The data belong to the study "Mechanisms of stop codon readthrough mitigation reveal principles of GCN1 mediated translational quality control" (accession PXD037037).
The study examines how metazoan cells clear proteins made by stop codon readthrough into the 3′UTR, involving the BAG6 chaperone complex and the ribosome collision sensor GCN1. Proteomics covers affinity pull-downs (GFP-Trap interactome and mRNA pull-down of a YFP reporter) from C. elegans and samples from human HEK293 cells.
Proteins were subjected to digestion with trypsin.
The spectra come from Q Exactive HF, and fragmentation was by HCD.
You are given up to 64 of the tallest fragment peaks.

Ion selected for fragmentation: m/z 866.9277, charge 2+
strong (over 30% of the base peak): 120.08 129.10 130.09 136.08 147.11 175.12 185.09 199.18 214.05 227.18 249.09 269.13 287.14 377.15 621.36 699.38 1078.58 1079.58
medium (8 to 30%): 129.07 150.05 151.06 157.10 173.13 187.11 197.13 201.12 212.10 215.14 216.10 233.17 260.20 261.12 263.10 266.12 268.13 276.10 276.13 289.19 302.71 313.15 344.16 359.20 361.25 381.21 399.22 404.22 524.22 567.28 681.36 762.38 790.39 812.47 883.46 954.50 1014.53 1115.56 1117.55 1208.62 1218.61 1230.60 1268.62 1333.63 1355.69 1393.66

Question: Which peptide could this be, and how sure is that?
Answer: ASQLDTYAFDPYTIK
ID confidence: 0.99

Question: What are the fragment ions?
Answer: [(621.36, "y5"), (120.08, "imm(F)"), (136.08, "imm(Y)"), (147.11, "y1"), (129.10, "y1-H2O"), (269.13, "b3-H2O"), (130.09, "y1-NH3"), (287.14, "b3"), (954.50, "y8"), (1117.55, "y9"), (1333.63, "y11"), (361.25, "y3"), (260.20, "y2"), (883.46, "y7"), (1218.61, "y10")]

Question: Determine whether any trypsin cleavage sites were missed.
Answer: Zero missed sites.

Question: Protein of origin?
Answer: FERM domain-containing protein (frm-4, H2KYZ7, Caenorhabditis elegans), residues 220 to 234.

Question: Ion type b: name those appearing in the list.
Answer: b3.